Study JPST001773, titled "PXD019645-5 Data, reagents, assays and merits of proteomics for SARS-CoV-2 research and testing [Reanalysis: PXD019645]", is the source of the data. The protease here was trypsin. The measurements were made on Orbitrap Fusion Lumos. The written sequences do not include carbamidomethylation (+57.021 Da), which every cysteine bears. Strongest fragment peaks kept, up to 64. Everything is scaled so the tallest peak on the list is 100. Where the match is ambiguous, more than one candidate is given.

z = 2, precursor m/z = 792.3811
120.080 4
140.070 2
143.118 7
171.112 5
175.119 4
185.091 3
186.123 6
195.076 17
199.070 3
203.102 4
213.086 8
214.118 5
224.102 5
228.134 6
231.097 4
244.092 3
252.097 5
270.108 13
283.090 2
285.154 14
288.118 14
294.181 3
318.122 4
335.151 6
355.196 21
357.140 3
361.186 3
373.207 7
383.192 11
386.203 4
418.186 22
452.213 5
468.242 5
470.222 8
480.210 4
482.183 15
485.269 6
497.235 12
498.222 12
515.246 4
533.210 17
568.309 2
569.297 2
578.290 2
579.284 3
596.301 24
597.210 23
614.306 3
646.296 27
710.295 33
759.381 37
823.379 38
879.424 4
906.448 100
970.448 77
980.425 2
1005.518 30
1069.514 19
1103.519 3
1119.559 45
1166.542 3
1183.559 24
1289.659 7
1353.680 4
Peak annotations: [(120.080, "immonium F"), (143.118, "int(GL-CO)"), (171.112, "int(GL)"), (175.119, "y1"), (186.123, "int(NV-CO)"), (203.102, "a2"), (213.086, "b2-H2O"), (214.118, "int(NV)"), (228.134, "int(LN)"), (231.097, "b2"), (270.108, "b3-H2O"), (285.154, "int(GLN)"), (288.118, "b3"), (318.122, "y2-NH3"), (335.151, "y2"), (361.186, "int(NVF)"), (383.192, "b4-H2O"), (386.203, "int(TGLN)"), (418.186, "y3-CH4SO"), (482.183, "y3"), (497.235, "b5-H2O"), (498.222, "b5-NH3"), (515.246, "b5"), (533.210, "y4-CH4SO"), (596.301, "b6-H2O"), (597.210, "y4"), (614.306, "b6"), (646.296, "y5-CH4SO"), (710.295, "y5"), (759.381, "y6-CH4SO"), (823.379, "y6"), (906.448, "y7-CH4SO"), (970.448, "y7"), (1005.518, "y8-CH4SO"), (1069.514, "y8"), (1119.559, "y9-CH4SO"), (1166.542, "y9-NH3"), (1183.559, "y9"), (1289.659, "y11-CH4SO")]
Best hit: ETGLNVFLLDM(+15.99)CR, 0.99
PTMs: oxidation on M11 | Calculated mass: 1582.7483 Da | Precursor mass error: -0.4 ppm | Explained intensity: 85% | Backbone bonds with an ion: 11 of 12 | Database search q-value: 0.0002